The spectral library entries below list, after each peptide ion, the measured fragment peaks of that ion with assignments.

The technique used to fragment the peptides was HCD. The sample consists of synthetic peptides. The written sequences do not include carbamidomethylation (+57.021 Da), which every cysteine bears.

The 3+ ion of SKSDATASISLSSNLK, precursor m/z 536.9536
129.102 0.07 <y1-H2O>
136.076 0.02
147.113 0.05 <y1>
157.134 0.03
173.129 0.17 <internal-SI-CO>
199.180 0.02
201.123 0.14 <internal-SI>
216.134 0.04 <b2>
260.197 0.02 <y2>
288.155 0.02 <internal-SIS>
322.156 0.05 <b7-H2O 2+>
331.161 0.02 <b7 2+>
331.197 0.05 <y6 2+>
352.168 0.02
356.666 0.03
365.672 0.17 <b8-H2O 2+>
365.709 0.05 <y7-H2O 2+>
374.240 0.03 <y3>
374.678 0.09 <b8 2+>
374.714 0.07 <y7 2+>
408.217 0.05
417.222 0.05
422.214 0.09 <b9-H2O 2+>
431.220 0.02 <b9 2+>
431.256 0.05 <y8 2+>
437.726 0.02
456.723 0.05
461.272 0.14 <y4>
465.731 0.13 <b10-H2O 2+>
465.767 0.02 <y9-H2O 2+>
474.736 0.14 <b10 2+>
489.232 0.04 <b5>
508.274 0.02
513.268 0.04
514.777 0.03
522.271 0.04 <b11-H2O 2+>
524.947 0.02
525.278 0.03
530.948 0.08 <p-H2O 3+>
531.281 0.11 <b11 2+>
531.939 0.02
548.304 0.76 <y5>
572.267 0.05 <b6-H2O>
574.794 0.02 <b12 2+>
590.278 0.05 <b6>
602.318 0.02
643.307 0.04 <b7-H2O>
661.317 0.15 <b7>
661.389 0.39 <y6>
709.371 0.02
711.906 0.02
712.328 0.03
712.406 0.04
730.338 0.33 <b8-H2O>
730.410 0.05 <y7-H2O>
748.348 0.38 <b8>
748.421 1.00 <y7>
843.420 0.05 <b9-H2O>
847.447 0.02
861.431 0.11 <b9>
861.508 0.06 <y8>
930.449 0.10 <b10-H2O>
948.445 0.06
948.542 0.03 <y9>
Conf.: 0.99